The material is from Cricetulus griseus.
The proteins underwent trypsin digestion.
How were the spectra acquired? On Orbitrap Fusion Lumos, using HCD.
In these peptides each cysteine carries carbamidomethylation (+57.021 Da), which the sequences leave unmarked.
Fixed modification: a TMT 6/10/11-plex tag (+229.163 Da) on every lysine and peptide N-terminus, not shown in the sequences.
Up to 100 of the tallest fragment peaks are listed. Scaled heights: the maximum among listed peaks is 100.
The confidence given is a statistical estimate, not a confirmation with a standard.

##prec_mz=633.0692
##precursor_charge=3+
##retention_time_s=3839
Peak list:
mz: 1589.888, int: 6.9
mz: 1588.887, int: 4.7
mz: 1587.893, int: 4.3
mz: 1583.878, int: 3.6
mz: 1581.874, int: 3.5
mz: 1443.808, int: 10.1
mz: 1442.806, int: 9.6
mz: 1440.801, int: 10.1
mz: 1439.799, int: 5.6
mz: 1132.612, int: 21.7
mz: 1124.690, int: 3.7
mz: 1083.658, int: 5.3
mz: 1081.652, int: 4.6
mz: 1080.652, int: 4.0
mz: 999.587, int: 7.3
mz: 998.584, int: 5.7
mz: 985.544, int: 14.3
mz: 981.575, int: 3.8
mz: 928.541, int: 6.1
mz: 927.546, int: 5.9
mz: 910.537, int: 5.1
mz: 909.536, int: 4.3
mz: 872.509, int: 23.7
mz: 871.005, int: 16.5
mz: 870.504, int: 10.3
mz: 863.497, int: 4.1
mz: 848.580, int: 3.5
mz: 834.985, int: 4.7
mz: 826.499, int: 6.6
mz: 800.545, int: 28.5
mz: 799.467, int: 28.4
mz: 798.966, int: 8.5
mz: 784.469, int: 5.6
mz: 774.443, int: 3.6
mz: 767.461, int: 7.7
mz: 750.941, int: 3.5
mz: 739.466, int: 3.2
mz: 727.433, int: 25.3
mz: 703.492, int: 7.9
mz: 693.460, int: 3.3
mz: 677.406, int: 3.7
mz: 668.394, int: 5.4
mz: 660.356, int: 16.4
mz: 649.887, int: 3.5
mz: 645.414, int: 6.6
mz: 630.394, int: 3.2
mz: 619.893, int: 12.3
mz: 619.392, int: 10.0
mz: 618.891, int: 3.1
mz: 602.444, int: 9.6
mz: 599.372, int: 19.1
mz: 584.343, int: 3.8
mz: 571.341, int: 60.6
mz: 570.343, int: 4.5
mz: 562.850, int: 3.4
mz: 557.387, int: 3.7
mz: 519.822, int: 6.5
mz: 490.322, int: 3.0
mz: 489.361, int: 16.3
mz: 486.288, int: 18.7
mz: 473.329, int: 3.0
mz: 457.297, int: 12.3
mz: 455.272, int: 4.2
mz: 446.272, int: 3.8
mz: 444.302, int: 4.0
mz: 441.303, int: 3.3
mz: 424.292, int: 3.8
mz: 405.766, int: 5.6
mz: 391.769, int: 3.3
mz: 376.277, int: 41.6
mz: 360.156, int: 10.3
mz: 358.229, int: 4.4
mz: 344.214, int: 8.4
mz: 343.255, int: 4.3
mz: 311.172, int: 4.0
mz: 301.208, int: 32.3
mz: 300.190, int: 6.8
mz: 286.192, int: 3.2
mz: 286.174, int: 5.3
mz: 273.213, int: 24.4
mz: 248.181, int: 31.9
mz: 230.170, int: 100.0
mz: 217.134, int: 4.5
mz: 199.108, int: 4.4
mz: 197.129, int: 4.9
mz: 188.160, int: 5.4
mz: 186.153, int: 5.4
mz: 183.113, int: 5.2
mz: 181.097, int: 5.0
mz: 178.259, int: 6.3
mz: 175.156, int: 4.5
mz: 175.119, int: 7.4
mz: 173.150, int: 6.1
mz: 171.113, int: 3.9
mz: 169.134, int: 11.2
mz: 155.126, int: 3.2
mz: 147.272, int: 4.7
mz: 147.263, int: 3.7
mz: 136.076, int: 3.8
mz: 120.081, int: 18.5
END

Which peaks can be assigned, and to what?
y1 +K at 376.277, y2 +L at 489.361, y3 +L at 602.444, y4 +T at 703.492, y5 +P at 800.545, b1 +Q at 358.229, b2 +Q at 486.288, b3 +L at 599.372, b4 +Q at 727.433, b5 +V at 826.499, b6 +T at 927.546, b7 +A at 998.584, y5-H2O(2+) at 391.769, y6-H2O(2+) at 441.303, b6-H2O at 909.536, whole tag at 230.170, b6+i at 928.541

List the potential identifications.
QQLQVTAVPTLLK
P(correct): 99%

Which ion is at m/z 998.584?
For m/z 998.584, the assignment is b7: the first 7 residues (QQLQVTA), charge 1+.